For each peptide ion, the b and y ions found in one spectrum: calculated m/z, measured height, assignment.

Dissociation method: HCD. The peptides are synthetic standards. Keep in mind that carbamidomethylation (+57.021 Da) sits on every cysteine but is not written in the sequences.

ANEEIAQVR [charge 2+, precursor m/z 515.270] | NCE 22
175.1190 110 y1
186.0873 480 b2
274.1874 160 y2
293.6872 20 y5^2+
315.1299 240 b3
402.2459 230 y3
422.7298 110 y7^2+
444.1725 250 b4
473.2831 999 y4
479.7513 150 y8^2+
557.2566 150 b5
586.3671 649 y5
628.2937 40 b6
715.4097 400 y6
756.3522 30 b7
844.4523 420 y7
855.4207 30 b8

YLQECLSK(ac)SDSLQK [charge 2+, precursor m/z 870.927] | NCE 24
147.1128 160 y1
275.1714 180 y2
277.1547 260 b2
388.2554 90 y3
405.2133 370 b3
475.2875 230 y4
534.2559 220 b4
590.3144 190 y5
604.3030 40 y10^2+
668.8243 10 y11^2+
677.3464 599 y6
694.2865 160 b5
732.8536 809 y12^2+
789.3956 190 y13^2+
807.3705 200 b6
847.4520 360 y7
894.4026 80 b7
934.4840 999 y8
1047.5681 440 y9
1064.5081 130 b8
1151.5402 30 b9
1207.5988 619 y10
1266.5671 70 b10
1336.6414 749 y11
1353.5991 40 b11
1464.6998 190 y12
1466.6832 30 b12
1577.7839 10 y13
1594.7417 60 b13

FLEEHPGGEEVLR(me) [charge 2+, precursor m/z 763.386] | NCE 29
189.1346 60 y1
261.1598 80 b2
390.2024 20 b3
435.7376 20 y8^2+
504.2671 170 y9^2+
519.2449 60 b4
568.7884 30 y10^2+
633.3097 110 y11^2+
656.3038 310 b5
689.8517 70 y12^2+
773.4152 40 y7
870.4680 999 y8
1007.5269 100 y9
1265.6121 30 y11

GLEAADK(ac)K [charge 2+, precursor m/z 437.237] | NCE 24
147.1128 290 y1
171.1128 699 b2
252.1448 60 y4^2+
287.6634 20 y5^2+
300.1554 210 b3
317.2183 290 y2
371.1925 70 b4
432.2453 300 y3
442.2296 20 b5
503.2824 500 y4
574.3195 679 y5
703.3621 999 y6

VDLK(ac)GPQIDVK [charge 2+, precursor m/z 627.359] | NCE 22
147.1128 70 y1
215.1026 60 b2
246.1812 130 y2
328.1867 90 b3
361.2082 120 y3
463.7689 130 y8^2+
474.2922 40 y4
498.2922 390 b4
520.3110 609 y9^2+
555.3137 90 b5
577.8244 90 y10^2+
699.4036 200 y6
756.4250 999 y7
780.4250 30 b7
893.5091 70 b8
926.5306 230 y8
1008.5360 100 b9
1039.6146 60 y9
1107.6045 70 b10
1154.6416 20 y10

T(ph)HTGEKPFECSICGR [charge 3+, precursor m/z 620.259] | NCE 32
175.1190 60 y1
232.1404 120 y2
253.1312 30 y4^2+
319.0802 50 b2
376.6625 80 y6^2+
392.1711 330 y3
505.2551 370 y4
563.2444 559 y9^2+
592.2872 789 y5
627.2919 180 y10^2+
720.3239 370 y12^2+
752.3178 999 y6
770.8478 859 y13^2+
881.3604 729 y7
1028.4288 280 y8
1125.4816 749 y9

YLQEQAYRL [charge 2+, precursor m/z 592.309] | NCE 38
132.1019 10 y1
277.1547 160 b2
288.2030 180 y2
405.2133 60 b3
451.2664 230 y3
522.3035 380 y4
534.2559 20 b4
650.3621 519 y5
779.4046 699 y6
907.4632 999 y7
1020.5472 180 y8

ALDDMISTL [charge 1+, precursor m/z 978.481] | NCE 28
185.1284 60 b2
233.1496 50 y2
300.1554 50 b3
320.1816 30 y3
415.1823 330 b4
433.2657 10 y4
546.2228 999 b5
564.3062 20 y5
659.3069 320 b6
746.3389 110 b7
847.3866 30 b8

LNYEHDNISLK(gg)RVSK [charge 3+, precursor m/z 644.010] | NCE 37
147.1128 170 y1
228.1343 559 b2
234.1448 190 y2
333.2133 50 y3
366.2298 20 y5^2+
391.1976 40 b3
422.7718 30 y6^2+
466.2878 90 y7^2+
489.3144 180 y4
520.2402 20 b4
522.8298 40 y8^2+
579.8513 40 y9^2+
637.3647 100 y10^2+
657.2991 40 b5
705.8942 490 y11^2+
731.4523 360 y5
770.4155 140 y12^2+
772.3260 130 b6
844.5363 380 y6
851.9472 110 y13^2+
886.3690 180 b7
892.4579 40 b14^2+
908.9686 140 y14^2+
931.5684 999 y7
999.4531 30 b8
1044.6523 200 y8
1158.6953 390 y9
1273.7223 390 y10
1410.7811 80 y11
1539.8237 30 y12

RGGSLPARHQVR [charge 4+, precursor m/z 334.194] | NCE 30
175.1190 130 y1
214.1299 20 b2
270.1561 20 y4^2+
271.1513 60 b3
274.1874 20 y2
288.5035 110 y7^3+
348.2066 30 y5^2+
358.1833 609 b4
383.7252 250 y6^2+
402.2459 60 y3
432.2516 999 y7^2+
471.2674 40 b5
539.3049 90 y4

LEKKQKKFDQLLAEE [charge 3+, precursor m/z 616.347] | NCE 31
148.0604 879 y1
243.1339 90 b2
250.1656 10 b4^2+
277.1030 200 y2
348.1401 110 y3
371.2289 30 b3
442.2898 10 b7^2+
461.2242 20 y4
499.3239 50 b4
573.3375 70 b9^2+
627.3824 60 b5
637.3668 120 b10^2+
693.9088 460 b11^2+
750.4509 699 b12^2+
755.4774 50 b6
785.9694 999 b13^2+
850.4907 569 b14^2+
883.5724 20 b7

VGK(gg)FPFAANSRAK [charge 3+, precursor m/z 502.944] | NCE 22
147.1128 20 y1
157.0972 110 b2
218.1499 10 y2
288.1666 40 y5^2+
322.1818 30 b5^2+
323.6852 160 y6^2+
359.2037 140 y7^2+
374.2510 20 y3
395.7159 60 b6^2+
399.2350 230 b3
431.2345 120 b7^2+
432.7379 20 y8^2+
461.2831 70 y4
466.7531 60 b8^2+
481.2643 330 y9^2+
523.7745 20 b9^2+
546.3035 170 b4
554.7985 749 y10^2+
575.3260 270 y5
643.3562 40 b5
645.3411 30 b11^2+
646.3631 290 y6
675.8675 460 y11^2+
680.8597 40 b12^2+
704.3782 999 y12^2+
717.4002 230 y7
790.4246 80 b6
861.4617 70 b7
864.4686 30 y8
932.4988 40 b8
961.5214 40 y9

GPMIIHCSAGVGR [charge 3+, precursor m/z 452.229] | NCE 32
155.0815 370 b2
175.1190 40 y1
232.1404 60 y2
286.1220 100 b3
331.2088 20 y3
353.6687 30 y7^2+
388.2303 210 y4
399.2061 20 b4
422.1982 999 y8^2+
459.2674 170 y5
478.7402 280 y9^2+
484.2281 10 b9^2+
535.2822 200 y10^2+
546.2994 390 y6
600.8024 390 y11^2+
649.3490 10 b6
706.3301 779 y7
843.3890 370 y8
956.4731 130 y9
1069.5571 10 y10